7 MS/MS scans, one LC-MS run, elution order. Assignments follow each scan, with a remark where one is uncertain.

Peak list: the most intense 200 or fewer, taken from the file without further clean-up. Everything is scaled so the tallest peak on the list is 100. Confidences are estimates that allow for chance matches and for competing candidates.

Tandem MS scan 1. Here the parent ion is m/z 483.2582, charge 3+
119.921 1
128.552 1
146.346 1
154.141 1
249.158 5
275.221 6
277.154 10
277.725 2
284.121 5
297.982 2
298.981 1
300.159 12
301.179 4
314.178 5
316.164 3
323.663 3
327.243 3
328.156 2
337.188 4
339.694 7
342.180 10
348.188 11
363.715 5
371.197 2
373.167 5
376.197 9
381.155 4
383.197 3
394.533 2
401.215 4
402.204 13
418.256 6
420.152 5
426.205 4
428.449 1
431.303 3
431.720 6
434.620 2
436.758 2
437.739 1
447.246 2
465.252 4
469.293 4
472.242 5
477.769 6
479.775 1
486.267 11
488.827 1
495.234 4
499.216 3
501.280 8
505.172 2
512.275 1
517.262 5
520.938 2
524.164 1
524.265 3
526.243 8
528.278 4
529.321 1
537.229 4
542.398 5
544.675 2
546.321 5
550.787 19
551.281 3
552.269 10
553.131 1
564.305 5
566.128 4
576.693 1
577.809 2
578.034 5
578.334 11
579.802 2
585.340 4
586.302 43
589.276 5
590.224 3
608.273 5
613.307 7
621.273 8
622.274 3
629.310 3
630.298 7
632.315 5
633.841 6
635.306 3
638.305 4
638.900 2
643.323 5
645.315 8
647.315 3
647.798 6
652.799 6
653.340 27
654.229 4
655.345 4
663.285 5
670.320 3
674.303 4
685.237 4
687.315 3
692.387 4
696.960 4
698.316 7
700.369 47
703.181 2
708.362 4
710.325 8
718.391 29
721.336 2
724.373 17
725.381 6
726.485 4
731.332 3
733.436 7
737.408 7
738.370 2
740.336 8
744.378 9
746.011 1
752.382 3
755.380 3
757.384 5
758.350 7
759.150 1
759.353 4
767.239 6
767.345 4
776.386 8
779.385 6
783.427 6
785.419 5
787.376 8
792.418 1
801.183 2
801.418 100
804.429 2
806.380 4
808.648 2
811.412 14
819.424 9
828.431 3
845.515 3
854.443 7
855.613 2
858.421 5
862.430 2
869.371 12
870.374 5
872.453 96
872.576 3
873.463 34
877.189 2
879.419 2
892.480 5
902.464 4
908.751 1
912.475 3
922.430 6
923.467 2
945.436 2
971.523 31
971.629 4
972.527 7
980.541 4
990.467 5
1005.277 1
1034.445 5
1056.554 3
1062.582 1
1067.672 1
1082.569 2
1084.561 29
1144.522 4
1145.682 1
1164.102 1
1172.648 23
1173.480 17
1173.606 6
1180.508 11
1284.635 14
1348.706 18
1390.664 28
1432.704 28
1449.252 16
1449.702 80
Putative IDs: none found

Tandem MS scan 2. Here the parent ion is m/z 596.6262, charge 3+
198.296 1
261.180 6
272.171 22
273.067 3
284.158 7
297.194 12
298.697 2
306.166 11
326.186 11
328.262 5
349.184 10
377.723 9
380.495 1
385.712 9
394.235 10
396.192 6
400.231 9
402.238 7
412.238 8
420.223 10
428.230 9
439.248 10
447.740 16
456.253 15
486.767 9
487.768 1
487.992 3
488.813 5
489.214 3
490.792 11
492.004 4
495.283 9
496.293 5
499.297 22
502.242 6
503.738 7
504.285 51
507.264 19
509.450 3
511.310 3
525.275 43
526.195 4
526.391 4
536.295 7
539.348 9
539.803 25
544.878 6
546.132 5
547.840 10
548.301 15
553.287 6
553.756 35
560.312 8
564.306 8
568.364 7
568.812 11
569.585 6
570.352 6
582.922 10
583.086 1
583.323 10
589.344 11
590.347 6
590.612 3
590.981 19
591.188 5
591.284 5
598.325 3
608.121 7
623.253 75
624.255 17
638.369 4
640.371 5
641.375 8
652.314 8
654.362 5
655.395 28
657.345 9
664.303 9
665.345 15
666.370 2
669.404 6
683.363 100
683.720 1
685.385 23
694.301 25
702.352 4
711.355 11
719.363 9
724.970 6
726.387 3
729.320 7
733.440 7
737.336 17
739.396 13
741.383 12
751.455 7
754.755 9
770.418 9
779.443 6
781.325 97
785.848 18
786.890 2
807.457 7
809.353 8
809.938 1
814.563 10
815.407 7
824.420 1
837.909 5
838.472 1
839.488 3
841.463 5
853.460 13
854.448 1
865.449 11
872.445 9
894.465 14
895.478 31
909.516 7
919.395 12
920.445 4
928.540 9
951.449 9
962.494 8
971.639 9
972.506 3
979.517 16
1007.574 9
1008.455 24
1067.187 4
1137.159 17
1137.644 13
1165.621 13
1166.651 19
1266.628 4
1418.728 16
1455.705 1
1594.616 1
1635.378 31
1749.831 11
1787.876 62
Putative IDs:
* RKDVPSPGGLSAPSS[+79.9663]PR	95%
What each peak is: 272.171 y2 | 526.195 y4 | 623.253 y5 | 694.301 y6 | 781.325 y7 | 1008.455 y10 | 400.231 b3 | 499.297 b4 | 894.465 b9 | 447.740 b9^2 | 1007.574 b10 | 504.285 b10^2 | 1165.621 b12 | 583.323 b12^2 | 428.230 y4-H3PO4 | 525.275 y5-H3PO4 | 853.460 y9-H3PO4 | 495.283 b10-H2O^2 | 1418.728 b15-H3PO4 | 1137.644 a12 | 1787.876 precursor | 284.158 VPS internal | 624.255 y5 iso1

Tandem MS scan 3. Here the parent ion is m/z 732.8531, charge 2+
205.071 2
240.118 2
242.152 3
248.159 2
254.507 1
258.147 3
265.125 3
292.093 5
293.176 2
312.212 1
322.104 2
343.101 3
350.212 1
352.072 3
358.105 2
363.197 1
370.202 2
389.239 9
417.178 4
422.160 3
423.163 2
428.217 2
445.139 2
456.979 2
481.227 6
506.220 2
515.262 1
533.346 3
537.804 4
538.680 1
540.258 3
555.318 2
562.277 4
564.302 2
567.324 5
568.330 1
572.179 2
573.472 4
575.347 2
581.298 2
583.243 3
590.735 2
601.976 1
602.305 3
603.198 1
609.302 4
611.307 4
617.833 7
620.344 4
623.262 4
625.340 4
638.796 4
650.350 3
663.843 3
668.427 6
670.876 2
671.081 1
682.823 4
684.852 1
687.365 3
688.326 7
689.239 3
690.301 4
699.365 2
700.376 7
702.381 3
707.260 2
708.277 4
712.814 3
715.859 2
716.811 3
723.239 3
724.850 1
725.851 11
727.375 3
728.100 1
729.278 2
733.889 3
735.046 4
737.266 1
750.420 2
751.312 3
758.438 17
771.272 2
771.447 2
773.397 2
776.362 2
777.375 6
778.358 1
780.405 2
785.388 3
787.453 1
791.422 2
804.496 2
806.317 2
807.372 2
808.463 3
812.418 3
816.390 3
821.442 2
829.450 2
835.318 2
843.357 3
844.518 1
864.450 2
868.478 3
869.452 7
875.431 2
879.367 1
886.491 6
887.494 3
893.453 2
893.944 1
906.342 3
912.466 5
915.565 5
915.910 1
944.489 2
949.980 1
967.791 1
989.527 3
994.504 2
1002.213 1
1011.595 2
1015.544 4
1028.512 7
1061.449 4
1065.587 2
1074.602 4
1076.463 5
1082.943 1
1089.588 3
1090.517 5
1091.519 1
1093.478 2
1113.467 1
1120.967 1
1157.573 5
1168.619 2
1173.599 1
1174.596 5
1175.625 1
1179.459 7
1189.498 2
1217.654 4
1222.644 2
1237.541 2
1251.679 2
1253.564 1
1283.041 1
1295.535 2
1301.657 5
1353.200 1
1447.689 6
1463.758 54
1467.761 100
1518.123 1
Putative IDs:
* AGM[+31.9898]SAEQAQGLLEK	40%
What each peak is: 389.239 y3 | 758.438 y7 | 886.491 y8 | 1015.544 y9 | 1173.599 y11 | 292.093 b3 | 707.260 b7 | 906.342 b9 | 1076.463 b11 | 258.147 y2-H2O | 868.478 y8-H2O | 869.452 y8-NH3 | 688.326 y13-H2O^2 | 887.494 y8 iso1

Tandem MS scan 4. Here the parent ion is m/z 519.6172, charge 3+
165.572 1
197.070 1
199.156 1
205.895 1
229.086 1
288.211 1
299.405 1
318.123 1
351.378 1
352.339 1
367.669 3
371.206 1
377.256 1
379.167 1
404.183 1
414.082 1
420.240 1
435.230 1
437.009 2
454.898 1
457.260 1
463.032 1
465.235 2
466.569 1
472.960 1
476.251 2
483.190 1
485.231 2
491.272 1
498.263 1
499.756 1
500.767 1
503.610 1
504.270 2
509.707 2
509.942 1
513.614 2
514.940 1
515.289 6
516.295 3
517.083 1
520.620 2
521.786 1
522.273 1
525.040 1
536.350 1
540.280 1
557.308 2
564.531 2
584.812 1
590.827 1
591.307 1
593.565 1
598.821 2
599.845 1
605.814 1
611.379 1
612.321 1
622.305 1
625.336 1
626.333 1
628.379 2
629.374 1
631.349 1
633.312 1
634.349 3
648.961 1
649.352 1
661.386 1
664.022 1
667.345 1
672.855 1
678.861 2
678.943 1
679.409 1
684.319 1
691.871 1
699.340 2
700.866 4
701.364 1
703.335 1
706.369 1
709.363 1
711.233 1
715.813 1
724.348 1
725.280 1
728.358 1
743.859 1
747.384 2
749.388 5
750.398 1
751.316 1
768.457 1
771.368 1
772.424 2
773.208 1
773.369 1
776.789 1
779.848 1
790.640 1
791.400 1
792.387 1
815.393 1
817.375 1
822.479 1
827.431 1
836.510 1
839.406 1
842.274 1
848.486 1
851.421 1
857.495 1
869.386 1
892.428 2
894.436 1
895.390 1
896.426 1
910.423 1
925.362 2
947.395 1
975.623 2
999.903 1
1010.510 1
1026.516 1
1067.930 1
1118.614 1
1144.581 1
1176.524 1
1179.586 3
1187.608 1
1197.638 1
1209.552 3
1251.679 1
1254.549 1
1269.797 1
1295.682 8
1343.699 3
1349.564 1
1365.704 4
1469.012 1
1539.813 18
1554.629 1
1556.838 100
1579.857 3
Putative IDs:
* RGFSANS[-18.0106]ARLPGVSR	45%
* RGFS[-18.0106]ANSARLPGVSR	45%
What each peak is (best match): 515.289 y5 | 628.379 y6 | 1343.699 y13 | 700.866 y14^2 | 633.312 b6 | 773.369 b8 | 465.235 b9^2 | 521.786 b10^2 | 598.821 b12^2 | 1295.682 b13 | 691.871 b14^2 | 498.263 y5-NH3 | 684.319 b7-H2O | 1179.586 b12-NH3 | 1365.704 b14-NH3 | 513.614 precursor-H2O^3 | 516.295 y5 iso1 | 701.364 y14^2 iso1

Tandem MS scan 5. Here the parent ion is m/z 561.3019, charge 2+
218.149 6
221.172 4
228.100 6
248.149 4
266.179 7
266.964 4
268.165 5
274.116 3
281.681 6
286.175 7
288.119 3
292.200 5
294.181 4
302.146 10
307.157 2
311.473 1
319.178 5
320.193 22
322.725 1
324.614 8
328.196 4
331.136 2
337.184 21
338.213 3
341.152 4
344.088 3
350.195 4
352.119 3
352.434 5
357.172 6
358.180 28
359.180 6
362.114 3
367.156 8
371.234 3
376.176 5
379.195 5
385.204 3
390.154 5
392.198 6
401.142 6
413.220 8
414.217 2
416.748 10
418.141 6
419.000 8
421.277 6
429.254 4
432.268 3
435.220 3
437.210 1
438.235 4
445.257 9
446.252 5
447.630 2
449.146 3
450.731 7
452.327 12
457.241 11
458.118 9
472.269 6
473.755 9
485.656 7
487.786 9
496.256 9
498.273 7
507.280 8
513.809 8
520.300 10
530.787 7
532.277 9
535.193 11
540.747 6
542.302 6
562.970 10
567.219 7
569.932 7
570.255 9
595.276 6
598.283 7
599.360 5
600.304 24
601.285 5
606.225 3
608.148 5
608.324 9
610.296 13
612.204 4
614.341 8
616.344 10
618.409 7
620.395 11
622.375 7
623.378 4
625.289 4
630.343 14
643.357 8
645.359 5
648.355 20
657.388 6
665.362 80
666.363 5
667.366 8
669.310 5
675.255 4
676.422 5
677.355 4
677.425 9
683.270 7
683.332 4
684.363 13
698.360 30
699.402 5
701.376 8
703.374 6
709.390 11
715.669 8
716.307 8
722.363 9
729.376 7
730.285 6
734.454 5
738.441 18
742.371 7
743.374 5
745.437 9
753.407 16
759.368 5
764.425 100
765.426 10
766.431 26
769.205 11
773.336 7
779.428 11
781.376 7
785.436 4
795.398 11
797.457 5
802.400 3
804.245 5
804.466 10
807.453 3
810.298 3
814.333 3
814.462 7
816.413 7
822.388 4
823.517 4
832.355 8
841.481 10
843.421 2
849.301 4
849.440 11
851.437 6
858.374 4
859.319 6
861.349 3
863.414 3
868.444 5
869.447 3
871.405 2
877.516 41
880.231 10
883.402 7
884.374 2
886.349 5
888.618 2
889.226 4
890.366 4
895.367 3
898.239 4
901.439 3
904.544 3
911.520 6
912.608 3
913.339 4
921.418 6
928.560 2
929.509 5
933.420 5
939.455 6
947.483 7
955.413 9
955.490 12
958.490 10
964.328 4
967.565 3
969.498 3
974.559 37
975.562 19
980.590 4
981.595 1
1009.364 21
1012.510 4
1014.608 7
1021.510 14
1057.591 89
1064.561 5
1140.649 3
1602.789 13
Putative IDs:
* M[+15.9949]PIVGLGTW[+3.9949]K	90%
What each peak is: 337.184 y2 | 438.235 y3 | 665.362 y6 | 764.425 y7 | 877.516 y8 | 974.559 y9 | 487.786 y9^2 | 358.180 b3 | 457.241 b4 | 684.363 b7 | 294.181 b3-CH4SO | 496.256 b5-H2O | 359.180 b3 iso1 | 666.363 y6 iso1 | 765.426 y7 iso1 | 975.562 y9 iso1

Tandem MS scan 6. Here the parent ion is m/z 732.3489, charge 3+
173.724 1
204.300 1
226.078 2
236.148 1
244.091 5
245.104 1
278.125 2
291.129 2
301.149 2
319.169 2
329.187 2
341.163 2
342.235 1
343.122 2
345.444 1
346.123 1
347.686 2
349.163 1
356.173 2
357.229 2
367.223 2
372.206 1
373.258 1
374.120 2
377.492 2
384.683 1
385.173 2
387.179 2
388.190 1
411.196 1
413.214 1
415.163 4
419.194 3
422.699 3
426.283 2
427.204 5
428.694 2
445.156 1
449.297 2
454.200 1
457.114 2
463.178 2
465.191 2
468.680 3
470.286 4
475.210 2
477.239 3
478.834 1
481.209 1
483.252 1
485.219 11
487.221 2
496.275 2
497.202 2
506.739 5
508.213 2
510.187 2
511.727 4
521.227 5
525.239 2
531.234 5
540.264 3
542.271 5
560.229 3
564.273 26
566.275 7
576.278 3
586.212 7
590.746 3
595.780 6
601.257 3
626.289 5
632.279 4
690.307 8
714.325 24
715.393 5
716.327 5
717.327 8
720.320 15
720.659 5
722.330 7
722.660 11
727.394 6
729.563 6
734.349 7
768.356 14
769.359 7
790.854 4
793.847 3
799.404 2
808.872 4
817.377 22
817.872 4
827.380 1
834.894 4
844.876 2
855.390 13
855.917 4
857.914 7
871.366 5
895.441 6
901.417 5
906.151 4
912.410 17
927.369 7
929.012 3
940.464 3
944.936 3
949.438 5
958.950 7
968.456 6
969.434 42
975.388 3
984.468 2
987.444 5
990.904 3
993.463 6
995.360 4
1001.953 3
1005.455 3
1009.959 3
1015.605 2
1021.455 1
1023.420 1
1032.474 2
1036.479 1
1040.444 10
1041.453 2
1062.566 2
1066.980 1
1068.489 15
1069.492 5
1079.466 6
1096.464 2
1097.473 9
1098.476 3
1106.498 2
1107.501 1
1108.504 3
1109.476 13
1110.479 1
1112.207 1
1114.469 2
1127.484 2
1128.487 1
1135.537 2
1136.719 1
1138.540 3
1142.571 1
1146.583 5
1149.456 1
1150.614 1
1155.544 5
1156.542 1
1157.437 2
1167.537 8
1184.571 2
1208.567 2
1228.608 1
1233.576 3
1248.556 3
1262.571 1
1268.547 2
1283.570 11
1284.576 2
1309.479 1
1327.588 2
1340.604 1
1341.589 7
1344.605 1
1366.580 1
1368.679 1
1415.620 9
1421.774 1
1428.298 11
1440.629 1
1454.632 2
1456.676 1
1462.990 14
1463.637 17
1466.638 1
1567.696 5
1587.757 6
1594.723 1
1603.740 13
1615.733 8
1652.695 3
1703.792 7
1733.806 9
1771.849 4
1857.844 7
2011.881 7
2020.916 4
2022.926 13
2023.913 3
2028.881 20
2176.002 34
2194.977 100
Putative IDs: no reliable match

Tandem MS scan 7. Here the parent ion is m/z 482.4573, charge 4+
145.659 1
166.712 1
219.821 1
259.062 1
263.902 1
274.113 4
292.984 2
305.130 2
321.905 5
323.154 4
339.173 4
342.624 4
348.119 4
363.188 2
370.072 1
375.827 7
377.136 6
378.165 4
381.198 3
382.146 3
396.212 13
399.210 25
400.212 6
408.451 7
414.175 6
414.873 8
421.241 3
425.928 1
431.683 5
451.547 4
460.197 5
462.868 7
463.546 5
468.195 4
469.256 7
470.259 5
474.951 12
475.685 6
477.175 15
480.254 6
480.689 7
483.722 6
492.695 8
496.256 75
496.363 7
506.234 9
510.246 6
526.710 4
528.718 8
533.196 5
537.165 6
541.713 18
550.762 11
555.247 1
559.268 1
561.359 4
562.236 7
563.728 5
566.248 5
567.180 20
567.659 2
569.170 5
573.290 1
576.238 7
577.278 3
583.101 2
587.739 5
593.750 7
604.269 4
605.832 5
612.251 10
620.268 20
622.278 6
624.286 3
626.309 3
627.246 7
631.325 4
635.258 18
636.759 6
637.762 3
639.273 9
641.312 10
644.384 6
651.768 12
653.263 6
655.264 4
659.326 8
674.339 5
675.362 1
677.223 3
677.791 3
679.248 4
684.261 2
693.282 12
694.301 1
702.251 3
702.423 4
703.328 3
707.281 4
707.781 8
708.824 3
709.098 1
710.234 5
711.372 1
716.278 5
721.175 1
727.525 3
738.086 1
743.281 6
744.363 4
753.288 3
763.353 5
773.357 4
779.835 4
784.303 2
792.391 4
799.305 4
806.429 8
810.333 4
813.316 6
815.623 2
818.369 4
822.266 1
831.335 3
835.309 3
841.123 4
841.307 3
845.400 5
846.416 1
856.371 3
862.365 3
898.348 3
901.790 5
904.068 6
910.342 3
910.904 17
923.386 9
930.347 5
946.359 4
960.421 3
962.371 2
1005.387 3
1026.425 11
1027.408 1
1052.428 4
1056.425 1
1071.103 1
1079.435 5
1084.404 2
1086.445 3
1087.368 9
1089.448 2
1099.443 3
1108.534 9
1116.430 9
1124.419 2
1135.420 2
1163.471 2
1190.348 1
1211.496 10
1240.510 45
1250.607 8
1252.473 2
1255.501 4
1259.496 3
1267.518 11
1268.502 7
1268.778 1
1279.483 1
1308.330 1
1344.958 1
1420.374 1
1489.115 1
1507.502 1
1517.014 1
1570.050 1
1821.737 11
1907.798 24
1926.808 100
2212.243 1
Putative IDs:
* GPSWDPFRDWYPHSR with an aluminium ion in place of three protons (+23.958 Da); the site is not settled	40%
What each peak is: 399.210 y3 | 496.256 y4 | 659.326 y5 | 845.400 y6 | 960.421 y7 | 567.180 b5 | 541.713 b9^2 | 1268.502 b10 | 716.278 b11^2 | 381.198 y3-H2O | 641.312 y5-H2O | 475.685 b8-NH3^2 | 533.196 b9-NH3^2 | 707.281 b11-H2O^2 | 707.781 b11-NH3^2 | 1240.510 a10 | 1926.808 precursor | 400.212 y3 iso1

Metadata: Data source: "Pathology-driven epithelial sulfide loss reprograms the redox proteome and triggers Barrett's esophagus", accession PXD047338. The analysed material came from Homo sapiens. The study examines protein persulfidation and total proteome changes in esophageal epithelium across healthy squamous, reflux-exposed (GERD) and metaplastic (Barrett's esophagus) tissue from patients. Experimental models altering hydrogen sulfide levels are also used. The sample: material: esophageal biopsy. The protease here was trypsin. The data come from timsTOF Pro 2.